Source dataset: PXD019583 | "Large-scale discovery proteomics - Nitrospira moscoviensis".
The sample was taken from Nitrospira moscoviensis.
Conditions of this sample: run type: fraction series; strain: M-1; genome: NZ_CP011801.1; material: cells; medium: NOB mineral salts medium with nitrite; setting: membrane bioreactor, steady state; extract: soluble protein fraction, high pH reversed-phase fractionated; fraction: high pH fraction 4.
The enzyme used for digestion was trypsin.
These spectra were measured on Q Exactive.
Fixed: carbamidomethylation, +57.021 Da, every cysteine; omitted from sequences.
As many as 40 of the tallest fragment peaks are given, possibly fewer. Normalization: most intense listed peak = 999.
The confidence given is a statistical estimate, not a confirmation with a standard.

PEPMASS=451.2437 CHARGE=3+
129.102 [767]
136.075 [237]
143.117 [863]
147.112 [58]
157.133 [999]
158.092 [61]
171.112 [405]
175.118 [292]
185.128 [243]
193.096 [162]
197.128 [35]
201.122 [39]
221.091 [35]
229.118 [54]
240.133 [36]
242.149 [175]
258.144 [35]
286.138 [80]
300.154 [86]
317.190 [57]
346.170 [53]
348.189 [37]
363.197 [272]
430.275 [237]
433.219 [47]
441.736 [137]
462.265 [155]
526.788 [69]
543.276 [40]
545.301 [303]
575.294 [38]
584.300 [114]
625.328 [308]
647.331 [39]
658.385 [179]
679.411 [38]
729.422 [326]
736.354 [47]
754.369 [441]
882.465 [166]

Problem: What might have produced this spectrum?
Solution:
- ALDGLKEYVSTR - 99%

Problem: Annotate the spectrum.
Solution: [(175.118, "y1"), (363.197, "y3"), (462.265, "y4"), (625.328, "y5"), (754.369, "y6"), (882.465, "y7"), (441.736, "y7^2"), (526.788, "y9^2"), (584.300, "y10^2"), (185.128, "b2"), (300.154, "b3"), (158.092, "y1-17"), (346.170, "y3-17"), (736.354, "y6-18"), (433.219, "y7-17^2"), (575.294, "y10-18^2"), (157.133, "a2"), (201.122, "internal-LD-28"), (229.118, "internal-LD"), (240.133, "internal-KE-18"), (258.144, "internal-KE"), (286.138, "internal-LDG"), (136.075, "Imm-Y")]
Likely interfering peptide: GIALDLAAR, charge 2, m/z 450.27; its peaks: b2 171.112, b3 242.149, y3 317.190, y4 430.275, y5 545.301, y6 658.385, y7 729.422